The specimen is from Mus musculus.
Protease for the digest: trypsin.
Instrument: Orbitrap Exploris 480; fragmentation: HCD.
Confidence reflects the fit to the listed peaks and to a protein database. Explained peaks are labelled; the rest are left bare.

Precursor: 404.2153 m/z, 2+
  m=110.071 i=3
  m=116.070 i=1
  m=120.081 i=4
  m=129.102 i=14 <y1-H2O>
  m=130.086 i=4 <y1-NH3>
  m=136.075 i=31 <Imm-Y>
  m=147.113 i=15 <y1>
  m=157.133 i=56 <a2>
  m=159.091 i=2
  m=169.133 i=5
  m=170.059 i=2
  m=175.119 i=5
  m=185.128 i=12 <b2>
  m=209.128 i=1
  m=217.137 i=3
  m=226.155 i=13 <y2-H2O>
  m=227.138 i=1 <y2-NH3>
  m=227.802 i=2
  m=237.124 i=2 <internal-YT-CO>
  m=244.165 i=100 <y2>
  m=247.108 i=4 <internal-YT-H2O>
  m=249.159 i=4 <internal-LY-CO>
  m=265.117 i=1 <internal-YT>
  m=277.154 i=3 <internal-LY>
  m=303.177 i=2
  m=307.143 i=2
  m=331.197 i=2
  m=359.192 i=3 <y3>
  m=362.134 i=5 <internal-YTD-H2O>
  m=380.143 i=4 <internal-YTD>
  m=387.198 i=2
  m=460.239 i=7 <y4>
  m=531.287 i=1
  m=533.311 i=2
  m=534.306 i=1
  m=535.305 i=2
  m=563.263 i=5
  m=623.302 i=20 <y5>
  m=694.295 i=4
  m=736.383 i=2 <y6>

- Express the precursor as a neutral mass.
  It is 806.416 Da, since (m/z − 1.00728) × 2 gives that value.

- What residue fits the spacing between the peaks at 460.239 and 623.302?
  Here the gap is 163.063, a match for tyrosine (Y) with its residue mass of 163.063.

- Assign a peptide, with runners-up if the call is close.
  ALYTDPK [99%]

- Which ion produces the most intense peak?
  The ion observed at m/z 244.165 is y2. It represents the last 2 residues (PK), charge 1+.

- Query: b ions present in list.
  b2.

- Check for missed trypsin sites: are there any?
  Zero.